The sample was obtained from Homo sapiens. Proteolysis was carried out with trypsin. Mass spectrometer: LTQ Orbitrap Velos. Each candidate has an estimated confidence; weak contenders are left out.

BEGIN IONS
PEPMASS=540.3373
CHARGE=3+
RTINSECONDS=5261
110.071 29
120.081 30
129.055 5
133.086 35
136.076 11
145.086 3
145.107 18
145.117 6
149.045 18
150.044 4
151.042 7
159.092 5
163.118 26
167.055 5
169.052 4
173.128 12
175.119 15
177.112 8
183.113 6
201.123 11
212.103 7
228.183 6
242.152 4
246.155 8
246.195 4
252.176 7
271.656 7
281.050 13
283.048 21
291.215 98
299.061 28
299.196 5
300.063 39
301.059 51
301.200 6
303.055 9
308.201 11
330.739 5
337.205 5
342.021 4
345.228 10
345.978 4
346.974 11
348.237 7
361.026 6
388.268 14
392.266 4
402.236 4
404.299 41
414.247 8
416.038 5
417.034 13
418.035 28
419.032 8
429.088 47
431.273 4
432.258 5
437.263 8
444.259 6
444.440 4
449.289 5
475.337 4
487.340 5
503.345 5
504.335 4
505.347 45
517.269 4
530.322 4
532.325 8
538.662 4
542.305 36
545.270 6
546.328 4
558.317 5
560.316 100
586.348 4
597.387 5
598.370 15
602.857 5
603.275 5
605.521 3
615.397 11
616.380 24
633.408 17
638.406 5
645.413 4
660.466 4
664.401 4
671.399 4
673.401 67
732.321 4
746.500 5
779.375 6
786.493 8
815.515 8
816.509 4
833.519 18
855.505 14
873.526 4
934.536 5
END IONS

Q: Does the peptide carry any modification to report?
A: Yes. On the peptide: an iTRAQ 4-plex tag on the N-terminus and an iTRAQ 4-plex tag on K12.

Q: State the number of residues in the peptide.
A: It contains 12 residues.

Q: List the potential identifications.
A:
1. [+144.1021]-TVSQIISLQTLK[+144.1021] [99%]

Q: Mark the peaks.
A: int(IS-CO) at 173.13; int(IS-H2O) at 183.11; int(IS) at 201.12; int(QI) at 242.15; b1 at 246.16; y1 at 291.22; y4-H2O++ at 308.20; b2 at 345.23; y2 at 404.30; b3-H2O at 414.25; b3 at 432.26; y3-H2O at 487.34; y3 at 505.35; a4 at 532.33; b4-H2O at 542.31; b4 at 560.32; y4-H2O at 615.40; y4-NH3 at 616.38; y4 at 633.41; b5 at 673.40; y5 at 746.50; b6 at 786.49; y6-H2O at 815.52; y6-NH3 at 816.51; y6 at 833.52; b7-H2O at 855.51; b7 at 873.53

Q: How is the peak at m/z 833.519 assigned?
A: For m/z 833.519, the assignment is y6: the last 6 residues (SLQTLK), charge 1+.

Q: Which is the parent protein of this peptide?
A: Ribosomal L1 domain-containing protein 1 (RSL1D1, O76021), residues 125 to 136.

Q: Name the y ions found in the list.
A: y1, y2, y3, y4, y5 and y6.